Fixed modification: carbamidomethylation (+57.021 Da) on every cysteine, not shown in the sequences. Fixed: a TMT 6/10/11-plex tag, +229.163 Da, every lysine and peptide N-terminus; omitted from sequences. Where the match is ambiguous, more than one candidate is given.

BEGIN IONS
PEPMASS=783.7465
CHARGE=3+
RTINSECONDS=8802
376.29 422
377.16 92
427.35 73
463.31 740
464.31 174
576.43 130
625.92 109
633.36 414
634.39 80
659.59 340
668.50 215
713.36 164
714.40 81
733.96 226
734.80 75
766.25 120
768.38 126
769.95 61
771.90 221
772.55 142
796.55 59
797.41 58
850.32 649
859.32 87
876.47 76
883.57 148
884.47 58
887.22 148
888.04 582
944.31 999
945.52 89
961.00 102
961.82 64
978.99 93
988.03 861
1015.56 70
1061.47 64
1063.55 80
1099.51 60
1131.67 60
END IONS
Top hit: GVDVIYADSWMSYGISK
Est. probability: 0.99
PTMs: only the fixed ones
Theoretical neutral mass: 2348.2128 Da
Precursor error: +2.1 ppm
Explained intensity: 56%
Bonds covered: 9 of 16
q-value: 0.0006
Protein match: ornithine carbamoyltransferase (PAPYR_1385, A0ABQ8UXT3)
Location: 219-235
Species: Paratrimastix pyriformis
Measured neutral mass: 2348.218 Da
Interpreted peaks: y1 at 376.29, y1 isotope at 377.16, y2 at 463.31, y2 isotope at 464.31, y3 at 576.43, y4 at 633.36, y4 isotope at 634.39, b10-H2O²⁺ at 659.59, b10²⁺ at 668.50, b5 at 713.36, b5 isotope at 714.40, b11²⁺ at 733.96, b12-H2O²⁺ at 768.38, y5 at 796.55, b13²⁺ at 859.32, b6 at 876.47, y6 at 883.57, y6 isotope at 884.47, b15²⁺ at 944.31, b9-H2O at 1131.67

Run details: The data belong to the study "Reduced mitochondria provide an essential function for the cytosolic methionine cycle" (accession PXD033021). Source species: Paratrimastix pyriformis. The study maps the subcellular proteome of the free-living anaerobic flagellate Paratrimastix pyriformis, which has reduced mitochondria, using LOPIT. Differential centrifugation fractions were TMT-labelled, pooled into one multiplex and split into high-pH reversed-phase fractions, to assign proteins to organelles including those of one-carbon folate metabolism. Experimental condition: material: cells; tmt channels: differential centrifugation subcellular fractions (LOPIT). Enzyme: trypsin. Spectra were recorded on Orbitrap Fusion using CID fragmentation. MS2 resolution: low (0.5 m/z tolerance).